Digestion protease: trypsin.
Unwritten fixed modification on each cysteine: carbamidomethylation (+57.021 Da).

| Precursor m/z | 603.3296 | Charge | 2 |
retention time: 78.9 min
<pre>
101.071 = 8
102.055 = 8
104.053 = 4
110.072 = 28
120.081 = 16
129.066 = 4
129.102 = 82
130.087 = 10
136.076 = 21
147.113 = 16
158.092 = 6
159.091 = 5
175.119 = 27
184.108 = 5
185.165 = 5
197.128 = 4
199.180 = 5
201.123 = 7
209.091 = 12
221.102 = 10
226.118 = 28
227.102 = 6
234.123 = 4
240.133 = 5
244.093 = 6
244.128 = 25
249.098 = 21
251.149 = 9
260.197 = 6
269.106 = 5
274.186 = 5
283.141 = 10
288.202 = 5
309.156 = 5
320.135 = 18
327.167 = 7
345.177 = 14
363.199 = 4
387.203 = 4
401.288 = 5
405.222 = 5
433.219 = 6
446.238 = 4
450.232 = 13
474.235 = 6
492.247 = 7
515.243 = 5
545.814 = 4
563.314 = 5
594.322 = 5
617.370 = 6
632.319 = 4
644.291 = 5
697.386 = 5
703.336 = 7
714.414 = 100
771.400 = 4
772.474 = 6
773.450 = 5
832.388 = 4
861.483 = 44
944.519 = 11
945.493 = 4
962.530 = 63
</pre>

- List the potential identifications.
  - DKTFPSEILR 99%

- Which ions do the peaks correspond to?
  E immonium: 102.055
F immonium: 120.081
y1-NH3: 158.092
y1: 175.119
b2-H2O: 226.118
b2-NH3: 227.102
b2: 244.128
y2: 288.202
b3-H2O: 327.167
b3: 345.177
y3: 401.288
b4-H2O: 474.235
b4: 492.247
y9^2+: 545.814
precursor-H2O^2+: 594.322
y5: 617.370
y6-NH3: 697.386
y6: 714.414
y7: 861.483
y8-H2O: 944.519
y8-NH3: 945.493
y8: 962.530

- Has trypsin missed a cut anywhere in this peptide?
  n = 1; after K2.

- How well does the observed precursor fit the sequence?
  Expected m/z 603.3299; deviation -0.4 ppm.

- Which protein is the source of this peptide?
  Cadherin-related family member 5 (Cdhr5, Q8VHF2), residues 378 to 387.

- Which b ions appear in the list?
  b2, b3 and b4.